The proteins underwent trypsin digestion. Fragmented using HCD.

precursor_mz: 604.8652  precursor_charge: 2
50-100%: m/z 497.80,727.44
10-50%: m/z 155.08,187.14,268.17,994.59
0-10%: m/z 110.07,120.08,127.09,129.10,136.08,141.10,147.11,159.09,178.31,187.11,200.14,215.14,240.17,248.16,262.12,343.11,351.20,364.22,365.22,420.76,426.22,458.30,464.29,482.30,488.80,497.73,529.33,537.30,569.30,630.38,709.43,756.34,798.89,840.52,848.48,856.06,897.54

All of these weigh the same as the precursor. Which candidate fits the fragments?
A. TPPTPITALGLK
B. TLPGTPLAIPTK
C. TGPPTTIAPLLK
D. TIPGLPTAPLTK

D; TIPGLPTAPLTK. Ion matches (b and y): 1 for A, 10 for B, 1 for C and 15 for D.

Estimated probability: 0.99
Peaks accounted for: y1+ (147.11); y2+ (248.16); y4+ (458.30); y5+ (529.33); y6+ (630.38); y7+ (727.44); y7++ (364.22); y8+ (840.52); y8++ (420.76); y9+ (897.54); y10+ (994.59); y10++ (497.80); b2+ (215.14); b5+ (482.30); b9+ (848.48); y1-H2O+ (129.10); y7-H2O+ (709.43); y10-H2O++ (488.80); b4-H2O+ (351.20); b5-H2O+ (464.29); a2+ (187.14); internal PG-CO (127.09); internal PG (155.08); internal IPG (268.17); internal PGLP (365.22); internal PGLPTA (537.30)